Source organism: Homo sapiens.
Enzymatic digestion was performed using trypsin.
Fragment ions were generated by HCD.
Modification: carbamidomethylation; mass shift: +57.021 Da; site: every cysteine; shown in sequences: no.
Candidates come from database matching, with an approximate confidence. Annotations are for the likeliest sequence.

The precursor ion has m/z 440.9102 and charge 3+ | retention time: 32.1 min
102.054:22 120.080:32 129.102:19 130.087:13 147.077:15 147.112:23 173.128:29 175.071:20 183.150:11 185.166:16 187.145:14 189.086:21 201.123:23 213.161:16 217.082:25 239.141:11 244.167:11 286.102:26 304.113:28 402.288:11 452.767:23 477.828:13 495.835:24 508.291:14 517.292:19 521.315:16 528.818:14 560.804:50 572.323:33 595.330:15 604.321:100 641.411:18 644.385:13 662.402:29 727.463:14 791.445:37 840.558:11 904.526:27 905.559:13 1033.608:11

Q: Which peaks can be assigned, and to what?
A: y1 = 147.11, y5 = 662.40, y6 = 791.45, y7 = 904.53, y7²⁺ = 452.77, y8²⁺ = 517.29, y9²⁺ = 560.80, y10²⁺ = 604.32, b2 = 201.12, y1-H2O = 129.10, y1-NH3 = 130.09, y10-CH4SO²⁺ = 572.32, a2 = 173.13, int. SS-CO = 147.08, int. SS = 175.07, int. SE-CO = 189.09, int. SE = 217.08, int. SSE-H2O = 286.10, int. SSE = 304.11, Imm-E = 102.05

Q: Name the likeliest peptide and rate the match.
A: ISSELEM[+15.9949]LRVK
Confidence in the match: almost certain, 99%